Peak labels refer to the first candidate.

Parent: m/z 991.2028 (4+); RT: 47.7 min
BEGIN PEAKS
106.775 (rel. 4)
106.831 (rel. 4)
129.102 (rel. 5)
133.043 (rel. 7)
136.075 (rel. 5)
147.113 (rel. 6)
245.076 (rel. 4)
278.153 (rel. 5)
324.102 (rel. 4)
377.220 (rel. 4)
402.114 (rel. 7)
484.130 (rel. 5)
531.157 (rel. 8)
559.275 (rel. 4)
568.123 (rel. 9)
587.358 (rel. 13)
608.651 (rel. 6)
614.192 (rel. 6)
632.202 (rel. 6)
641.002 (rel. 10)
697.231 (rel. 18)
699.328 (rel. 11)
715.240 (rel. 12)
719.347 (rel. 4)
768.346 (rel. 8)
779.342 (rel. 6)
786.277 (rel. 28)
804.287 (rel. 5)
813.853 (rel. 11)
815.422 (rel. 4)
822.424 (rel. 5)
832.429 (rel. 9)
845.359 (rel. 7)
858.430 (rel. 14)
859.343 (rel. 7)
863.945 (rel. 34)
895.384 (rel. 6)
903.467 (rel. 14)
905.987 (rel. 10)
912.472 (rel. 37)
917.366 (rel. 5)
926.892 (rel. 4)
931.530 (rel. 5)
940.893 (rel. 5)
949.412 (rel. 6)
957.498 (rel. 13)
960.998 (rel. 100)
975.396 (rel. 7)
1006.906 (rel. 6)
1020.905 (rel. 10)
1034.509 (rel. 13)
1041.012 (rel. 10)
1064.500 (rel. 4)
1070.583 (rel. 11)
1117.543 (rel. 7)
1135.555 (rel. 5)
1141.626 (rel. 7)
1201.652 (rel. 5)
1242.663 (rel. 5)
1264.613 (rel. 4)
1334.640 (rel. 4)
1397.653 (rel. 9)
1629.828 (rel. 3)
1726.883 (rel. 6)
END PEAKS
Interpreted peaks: {"y1 +K": 147.113, "y2 +M": 278.153, "y3 +V": 377.220, "y5 +PI": 587.358, "y8 +SKE": 931.530, "y14": 1629.828, "y14^2+": 815.422, "y15 +P": 1726.883, "y15^2+": 863.945, "y16^2+ +P": 912.472, "y16^3+": 608.651, "y17^2+ +P": 960.998, "y17^3+": 641.002, "y18^2+ +C(+57.02)": 1041.012, "b6": 719.347, "b7 +L": 832.429, "b8 +A": 903.467, "b9 +M": 1034.509, "b10 +T": 1135.555, "b12 +FD": 1397.653, "b12^2+": 699.328, "b13^2+ +C(+57.02)": 779.342, "b15^2+ +C(+57.02)Y": 940.893, "b16^2+ +C(+57.02)": 1020.905, "y1-18": 129.102, "b10-18": 1117.543, "b10-18^2+": 559.275, "b11-18": 1264.613, "int. C(+57.02)Y": 324.102, "int. C(+57.02)C(+57.02)Y": 484.130, "immonium C(cam)": 133.043, "immonium Y": 136.075}
Candidate: TLTHEHLAMTFDC(+57.02)C(+57.02)YC(+57.02)PPPPC(+57.02)QEAISKEPIVMK at M+1
Est. probability: 0.99
Modified residues: carbamidomethylation on C13, carbamidomethylation on C14, carbamidomethylation on C16 and carbamidomethylation on C21
Chemical formula: C171H266N44O52S6
Monoisotopic mass: 3959.7847 Da
Explained intensity: 59%
Cleavages seen: 17 of 32
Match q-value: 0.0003
Organism: Homo sapiens
Neutral mass: 3960.782 Da (M+1 peak)
Order not fixed by the main ion series: T1-H6, F11-D12, C14-Y15, P20-I25, S26-E28, P29-I30

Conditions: Sample organism: Homo sapiens. Sample details: material: right atrium biopsy; clinical group: mitral valve regurgitation; fraction: 10. Proteolysis: trypsin. Mass spectrometer: Q Exactive. Fragmentation method: HCD.